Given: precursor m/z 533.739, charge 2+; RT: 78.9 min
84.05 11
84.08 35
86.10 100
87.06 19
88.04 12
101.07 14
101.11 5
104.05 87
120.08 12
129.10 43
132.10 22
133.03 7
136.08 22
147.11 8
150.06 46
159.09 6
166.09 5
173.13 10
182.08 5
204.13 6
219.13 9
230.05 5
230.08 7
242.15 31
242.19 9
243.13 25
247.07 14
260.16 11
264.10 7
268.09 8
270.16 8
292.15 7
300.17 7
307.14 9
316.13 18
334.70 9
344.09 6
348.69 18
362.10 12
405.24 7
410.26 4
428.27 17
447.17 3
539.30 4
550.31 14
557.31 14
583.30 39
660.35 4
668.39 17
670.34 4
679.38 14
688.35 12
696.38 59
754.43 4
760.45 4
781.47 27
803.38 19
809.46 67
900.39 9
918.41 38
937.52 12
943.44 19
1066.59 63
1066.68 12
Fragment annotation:
| m/z | ion |
|---|---|
| 150.06 | y1 +M |
| 264.10 | y2 +N |
| 242.19 | b2 +KL |
| 428.27 | b3 +W |
| 557.31 | b4 +E |
| 688.35 | b5 +M |
| 803.38 | b6 +D |
| 247.07 | y2-NH3 |
| 362.10 | y3-NH3 |
| 410.26 | b3-H2O |
| 539.30 | b4-H2O |
| 670.34 | b5-H2O |
| 900.39 | b7-NH3 |
| 101.11 | a1 |
| 660.35 | a5 |
| 447.17 | int. WEM |
| 84.05 | E-H2O immonium |
| 84.08 | K-NH3 immonium |
| 86.10 | L/I immonium |
| 87.06 | N immonium |
| 88.04 | D immonium |
| 104.05 | M immonium |
| 159.09 | W immonium |
Best hit: KLWEMDNM - confident
Modifications: none; Chemical formula: C46H71N11O14S2; Matched intensity: 38%; Bonds covered: 6 of 7; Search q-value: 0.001

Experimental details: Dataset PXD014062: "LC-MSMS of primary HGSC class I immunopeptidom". The biological material was derived from Homo sapiens. Peptides analyzed as is, no protease digest. Spectrometer: Q Exactive HF.